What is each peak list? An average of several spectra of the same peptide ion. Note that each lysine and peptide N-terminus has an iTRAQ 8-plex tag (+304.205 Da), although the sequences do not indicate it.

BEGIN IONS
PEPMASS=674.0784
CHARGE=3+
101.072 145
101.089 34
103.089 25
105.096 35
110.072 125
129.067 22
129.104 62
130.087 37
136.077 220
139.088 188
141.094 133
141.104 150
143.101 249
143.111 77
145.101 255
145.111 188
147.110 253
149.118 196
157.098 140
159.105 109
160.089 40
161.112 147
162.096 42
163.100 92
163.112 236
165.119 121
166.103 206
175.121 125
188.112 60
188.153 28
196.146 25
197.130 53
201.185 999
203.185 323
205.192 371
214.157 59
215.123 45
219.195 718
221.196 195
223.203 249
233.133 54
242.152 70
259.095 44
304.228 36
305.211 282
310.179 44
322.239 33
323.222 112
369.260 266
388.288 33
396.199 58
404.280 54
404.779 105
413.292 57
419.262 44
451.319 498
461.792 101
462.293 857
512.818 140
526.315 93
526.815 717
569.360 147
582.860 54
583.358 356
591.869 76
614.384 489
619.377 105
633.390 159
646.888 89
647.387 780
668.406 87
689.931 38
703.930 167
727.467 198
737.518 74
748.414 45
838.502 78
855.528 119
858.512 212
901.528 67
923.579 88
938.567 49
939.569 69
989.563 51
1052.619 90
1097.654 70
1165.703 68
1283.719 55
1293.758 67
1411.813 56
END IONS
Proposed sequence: KADEIQIYK
Reliability: almost certain
Next best: none
Modifications: only the fixed ones; Chemical formula: C71[13C]21H154N21[15N]3O25; Intensity explained: 41%; Cleavages seen: 8 of 8; Source protein: Glutamine synthetase (glnA, P0A9C5); Location: 232-240
Annotation: immonium Q (101.072), immonium Y (136.077), whole tag (305.211), b1 2+ (369.260), b2 2+ (404.779), y1 (451.319), b3 2+ (462.293), b4 2+ (526.815), b5 2+ (583.358), y2 (614.384), b6 2+ (647.387), p-NH3 3+ (668.406), b7 2+ (703.930), y3 (727.467), b1 (737.518), y4-NH3 (838.502), y4 (855.528), b3 (923.579), b4 (1052.619), y6 (1097.654), b5 (1165.703), y8 (1283.719), b6 (1293.758)

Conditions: The sample was obtained from Escherichia coli. Which fragmentation method? HCD.